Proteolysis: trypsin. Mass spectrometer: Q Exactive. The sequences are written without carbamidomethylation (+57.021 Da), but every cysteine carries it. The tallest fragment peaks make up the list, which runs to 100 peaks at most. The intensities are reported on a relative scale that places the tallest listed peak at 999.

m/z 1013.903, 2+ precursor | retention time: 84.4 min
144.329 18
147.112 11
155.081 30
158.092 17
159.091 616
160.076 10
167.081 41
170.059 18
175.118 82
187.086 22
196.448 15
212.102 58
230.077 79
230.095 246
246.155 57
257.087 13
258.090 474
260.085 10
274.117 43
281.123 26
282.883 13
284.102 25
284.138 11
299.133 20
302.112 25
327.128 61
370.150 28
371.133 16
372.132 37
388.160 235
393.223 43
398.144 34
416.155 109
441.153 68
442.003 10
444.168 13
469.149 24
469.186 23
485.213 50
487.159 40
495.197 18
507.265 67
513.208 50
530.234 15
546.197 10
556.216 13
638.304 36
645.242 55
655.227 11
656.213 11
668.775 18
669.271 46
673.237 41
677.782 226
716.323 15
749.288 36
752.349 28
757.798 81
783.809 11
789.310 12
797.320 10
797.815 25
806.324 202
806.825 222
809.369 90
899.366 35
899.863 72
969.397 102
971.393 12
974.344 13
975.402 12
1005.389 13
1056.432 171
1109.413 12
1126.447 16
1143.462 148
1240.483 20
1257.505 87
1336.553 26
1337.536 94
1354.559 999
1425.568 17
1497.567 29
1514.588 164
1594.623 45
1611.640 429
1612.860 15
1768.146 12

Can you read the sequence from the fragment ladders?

The neutral mass is 2025.791 Da for the 2+ precursor at m/z 1013.903.

y series, read from the C-terminus, starting from water plus a proton (19.018):
y1 175.118: +156.100 = R
y2 246.155: +71.037 = A
y3 393.223: +147.068 = F
y4 507.265: +114.042 = N
y5 638.304: +131.039 = M
y6 752.349: +114.045 = N
y7 809.369: +57.020 = G
y8 969.397: +160.028 = C(+57.02)
y9 1056.432: +87.035 = S
y10 1143.462: +87.030 = S
y11 1257.505: +114.043 = N
y12 1354.559: +97.054 = P
y13 1514.588: +160.029 = C(+57.02)
y14 1611.640: +97.052 = P
Gap from the last y ion to MH+: 415.16 = a stretch that the mass alone does not identify

b series (read from the N-terminus; start 1.007, a proton):
b ion 230.077: +229.070 = a mass that would fit D + N
b ion 416.155: +186.078 = W
b ion 513.208: +97.053 = P
b ion 673.237: +160.029 = C(+57.02)

That gives [229.070]WPCPNSSCGNMNFAR; these steps do not settle the rest.

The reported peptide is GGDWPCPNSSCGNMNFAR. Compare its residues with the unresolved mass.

GGD weighs 229.070, for the gap of 229.070.
Its calculated mass is 2025.788 Da, and the precursor gives 2025.791.

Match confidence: 99%
Explained peaks: y_1-NH3 at 158.092, W immonium at 159.091, y_1 at 175.118, internal PN at 212.102, b_3 at 230.077, internal PC-CO at 230.095, y_2 at 246.155, internal PC at 258.090, internal DW-CO at 274.117, internal PNS-H2O at 281.123, internal WP at 284.138, internal PNS at 299.133, internal DW at 302.112, internal CPN at 372.132, a_4 at 388.160, y_3 at 393.223, b_4-H2O at 398.144, b_4 at 416.155, internal WPC at 444.168, internal PCPN at 469.186, a_5 at 485.213, b_5-H2O at 495.197, y_4 at 507.265, b_5 at 513.208, internal PNSSC at 546.197, internal PCPNS at 556.216, y_5 at 638.304, a_6 at 645.242, b_6-H2O at 655.227, y_12-H2O++ at 668.775, y_12-NH3++ at 669.271, b_6 at 673.237, y_12++ at 677.782, y_13-NH3++ at 749.288, y_6 at 752.349, y_13++ at 757.798, y_14-H2O++ at 797.320, y_14-NH3++ at 797.815, y_14++ at 806.324, y_14++ isotope at 806.825, y_7 at 809.369, y_15++ at 899.366, y_15++ isotope at 899.863, y_8 at 969.397, p-NH3++ at 1005.389, y_9 at 1056.432, y_10-NH3 at 1126.447, y_10 at 1143.462, y_11-NH3 at 1240.483, y_11 at 1257.505, y_12-H2O at 1336.553, y_12-NH3 at 1337.536, y_12 at 1354.559, y_13-NH3 at 1497.567, y_13 at 1514.588, y_14-NH3 at 1594.623, y_14 at 1611.640